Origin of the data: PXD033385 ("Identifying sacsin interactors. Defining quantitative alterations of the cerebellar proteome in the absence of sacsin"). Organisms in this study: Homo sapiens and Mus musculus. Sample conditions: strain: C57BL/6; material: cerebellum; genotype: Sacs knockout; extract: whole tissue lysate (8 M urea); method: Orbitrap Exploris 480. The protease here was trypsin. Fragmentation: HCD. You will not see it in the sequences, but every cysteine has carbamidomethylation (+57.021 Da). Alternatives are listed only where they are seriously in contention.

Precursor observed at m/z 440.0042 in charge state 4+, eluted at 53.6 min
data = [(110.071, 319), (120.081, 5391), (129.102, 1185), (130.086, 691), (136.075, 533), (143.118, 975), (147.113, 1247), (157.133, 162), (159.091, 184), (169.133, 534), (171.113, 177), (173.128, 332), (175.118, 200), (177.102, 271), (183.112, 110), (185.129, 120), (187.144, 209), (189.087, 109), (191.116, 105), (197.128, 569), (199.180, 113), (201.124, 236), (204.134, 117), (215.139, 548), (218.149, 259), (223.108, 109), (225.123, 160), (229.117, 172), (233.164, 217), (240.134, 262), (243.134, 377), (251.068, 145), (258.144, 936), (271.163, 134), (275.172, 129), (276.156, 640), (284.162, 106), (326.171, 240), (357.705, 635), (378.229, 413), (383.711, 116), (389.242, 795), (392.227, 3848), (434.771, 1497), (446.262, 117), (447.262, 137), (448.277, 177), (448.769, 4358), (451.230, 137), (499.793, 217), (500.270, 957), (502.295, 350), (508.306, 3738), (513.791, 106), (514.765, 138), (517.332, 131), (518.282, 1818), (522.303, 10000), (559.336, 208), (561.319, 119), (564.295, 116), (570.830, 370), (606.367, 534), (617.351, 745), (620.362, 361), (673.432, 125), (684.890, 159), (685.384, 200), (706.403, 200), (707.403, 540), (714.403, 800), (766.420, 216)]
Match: RVERLELFPVELEK (almost certain, 99%)
Calculated mass: 1755.9883 Da; Matched intensity: 73%; Cleavages seen: 9 of 13; Order not shown by the fragments: R1-R4, L5-E6
Fragment assignments:
b8++	522.303
b2-NH3++	120.081
b7++	448.769
b6++	392.227
y4	518.282
y1	147.113
y1-H2O	129.102
y4-H2O	500.270
y2-H2O	258.144
y6	714.403
y3	389.242
y5	617.351
y1-NH3	130.086
y2	276.156
y6++	357.705
int PV	197.128
int LE-CO	215.139
int PV-CO	169.133
int LE	243.134
b9++	570.830
b10++	620.362
int PVE	326.171
int VE-CO	201.124
b6-NH3	766.420
int VE	229.117
int LE-H2O	225.123
b11++	684.890
b4++	271.163
b6-NH3++	383.711
b8-NH3++	513.791